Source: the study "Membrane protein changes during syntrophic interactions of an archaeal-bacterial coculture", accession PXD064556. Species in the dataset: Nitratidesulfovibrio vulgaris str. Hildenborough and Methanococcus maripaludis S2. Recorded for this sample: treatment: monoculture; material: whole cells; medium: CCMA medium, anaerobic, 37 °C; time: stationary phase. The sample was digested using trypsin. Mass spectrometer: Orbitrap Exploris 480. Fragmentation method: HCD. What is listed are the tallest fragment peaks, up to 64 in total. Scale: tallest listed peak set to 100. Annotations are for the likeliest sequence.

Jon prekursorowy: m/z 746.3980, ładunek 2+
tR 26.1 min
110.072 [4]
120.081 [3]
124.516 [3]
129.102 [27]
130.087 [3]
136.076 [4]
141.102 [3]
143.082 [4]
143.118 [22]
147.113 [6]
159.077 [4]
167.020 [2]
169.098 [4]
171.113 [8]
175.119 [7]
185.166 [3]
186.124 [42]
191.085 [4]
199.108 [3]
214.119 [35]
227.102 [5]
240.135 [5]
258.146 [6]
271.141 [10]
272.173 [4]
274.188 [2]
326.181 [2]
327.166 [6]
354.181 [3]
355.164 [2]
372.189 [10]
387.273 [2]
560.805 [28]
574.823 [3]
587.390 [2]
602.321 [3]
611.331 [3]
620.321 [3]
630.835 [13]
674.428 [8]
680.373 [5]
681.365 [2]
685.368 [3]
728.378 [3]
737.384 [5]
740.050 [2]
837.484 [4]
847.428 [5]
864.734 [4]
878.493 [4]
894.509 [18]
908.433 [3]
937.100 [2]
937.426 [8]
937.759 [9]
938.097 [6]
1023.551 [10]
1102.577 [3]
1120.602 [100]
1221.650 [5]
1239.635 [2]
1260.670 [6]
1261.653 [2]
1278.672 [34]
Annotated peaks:
175.119,y1
274.188,y2
387.273,y3
587.390,y5
674.428,y6
837.484,y7
894.509,y8
1023.551,y9
1120.602,y10
560.805,y10++
1221.650,y11
611.331,y11++
1278.672,y12
214.119,b2
271.141,b3
372.189,b4
602.321,y11-H2O++
1260.670,y12-H2O
1261.653,y12-NH3
630.835,y12-H2O++
680.373,y13-H2O++
354.181,b4-H2O
355.164,b4-NH3
186.124,a2
737.384,prec-H2O++
159.077,int. GT
171.113,int. TP-CO
199.108,int. TP
227.102,int. PE
240.135,int. VGT-H2O
258.146,int. VGT
136.076,imm(Y)
Suggested sequence: NVGTPEGYSTVLVR, confident, 99%
Modifications: none; Elemental formula: C65H106N18O22; Theoretical neutral mass: 1490.7729 Da; Mass error: +5.7 ppm; Bond coverage: 11 of 13; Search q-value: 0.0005; Taxon: Methanococcus maripaludis